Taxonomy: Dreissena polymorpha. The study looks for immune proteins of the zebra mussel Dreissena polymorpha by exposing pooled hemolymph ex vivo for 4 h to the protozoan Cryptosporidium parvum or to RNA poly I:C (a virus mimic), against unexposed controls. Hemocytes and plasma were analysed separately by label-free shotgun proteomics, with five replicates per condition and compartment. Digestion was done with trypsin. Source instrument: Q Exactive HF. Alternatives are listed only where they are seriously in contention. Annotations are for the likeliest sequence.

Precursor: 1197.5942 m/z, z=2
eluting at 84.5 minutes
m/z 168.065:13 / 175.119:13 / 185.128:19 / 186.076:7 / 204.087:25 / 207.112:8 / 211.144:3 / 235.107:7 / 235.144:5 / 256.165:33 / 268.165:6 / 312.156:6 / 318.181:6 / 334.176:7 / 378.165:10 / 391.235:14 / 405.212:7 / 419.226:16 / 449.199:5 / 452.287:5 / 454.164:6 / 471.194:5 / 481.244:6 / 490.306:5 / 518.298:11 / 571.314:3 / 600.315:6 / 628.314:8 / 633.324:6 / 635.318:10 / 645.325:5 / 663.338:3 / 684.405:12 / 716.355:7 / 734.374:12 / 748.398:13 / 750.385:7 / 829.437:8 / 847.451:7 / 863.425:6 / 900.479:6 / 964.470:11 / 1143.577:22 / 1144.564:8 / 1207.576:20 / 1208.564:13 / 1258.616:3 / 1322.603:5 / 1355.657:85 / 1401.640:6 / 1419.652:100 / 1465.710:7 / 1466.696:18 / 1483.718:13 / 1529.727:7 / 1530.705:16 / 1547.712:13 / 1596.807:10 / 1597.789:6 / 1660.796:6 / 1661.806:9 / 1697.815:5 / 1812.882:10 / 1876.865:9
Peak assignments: y12 (1419.652); y12-CH4SO (1355.657); b3 (256.165); y10-CH4SO (1143.577); y10 (1207.576); b2 (185.128); b4 (419.226); y13-NH3 (1530.705); a4 (391.235); y13-CH4SO (1483.718); y13 (1547.712); y1 (175.119); y6 (748.398); b7 (734.374); y6-CH4SO (684.405); b5 (518.298); y8 (964.470); y14-CH4SO (1596.807); internal-YVD (378.165); y16-CH4SO (1812.882); y5 (635.318); y16 (1876.865); y14 13C (1661.806); b8-H2O (829.437); internal-AY-CO (207.112); b7-H2O (716.355); b8 (847.451); internal-AY (235.107); internal-AYV (334.176); y12-H2O (1401.640); b6 (633.324); y8-CH4SO (900.479); y14 (1660.796); y7 (863.425); y11 (1322.603); internal-AYVD (449.199); y5-CH4SO (571.314)
Putative peptide: ALAYVDTLQPDGWTDIEM[Oxidation]ALR 0.90
Chemical formula: C106H164N26O35S; Error: +6.9 ppm; Matched intensity: 74%; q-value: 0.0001; Protein match: Uncharacterized protein (DPMN_117771, A0A9D4JPL9); Residues: 337-357; Taxon: Dreissena polymorpha; Measured neutral mass: 2393.174 Da; Order not shown by the fragments: A1-L2, G12-W13, E17-L20